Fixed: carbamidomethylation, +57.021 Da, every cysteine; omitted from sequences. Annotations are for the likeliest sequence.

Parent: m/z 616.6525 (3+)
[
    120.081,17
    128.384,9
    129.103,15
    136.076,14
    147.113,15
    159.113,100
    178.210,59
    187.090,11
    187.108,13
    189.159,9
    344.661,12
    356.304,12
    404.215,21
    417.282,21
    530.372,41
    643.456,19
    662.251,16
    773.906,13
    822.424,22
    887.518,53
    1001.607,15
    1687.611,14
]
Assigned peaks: 147.113 [y1 +K] | 417.282 [y4 +AAK] | 530.372 [y5 +I] | 643.456 [y6 +L] | 887.518 [y8 +DE] | 187.108 [b2 +SV] | 129.103 [y1-H2O] | 822.424 [y14-H2O(2+)] | 159.113 [a2]
Match: SVQM(+15.99)EEQIDELIAAKK
Estimated confidence: 90%
Monoisotopic mass: 1846.9346 Da
Bond coverage: 6 of 15
From protein: Protein lava lamp-like (LOC113508037, A0A7E5X0V2)
Location: 705-720
Species: Trichoplusia ni
Measured neutral mass: 1846.936 Da
Stretches of unproven order: S1-V2, Q3-I8, D9-E10, A13-K15

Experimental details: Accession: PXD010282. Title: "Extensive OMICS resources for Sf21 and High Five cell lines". Organisms in this study: Spodoptera frugiperda and Trichoplusia ni. Sample conditions: strain: High Five; material: cells; extract: tryptic peptides, high pH reversed-phase prefractionated; method: MaxQuant Andromeda peak list, HCD FTMS. Enzymatic digestion was performed using trypsin. Multiply charged fragments may be listed at their singly charged m/z, since the data were charge-deconvoluted.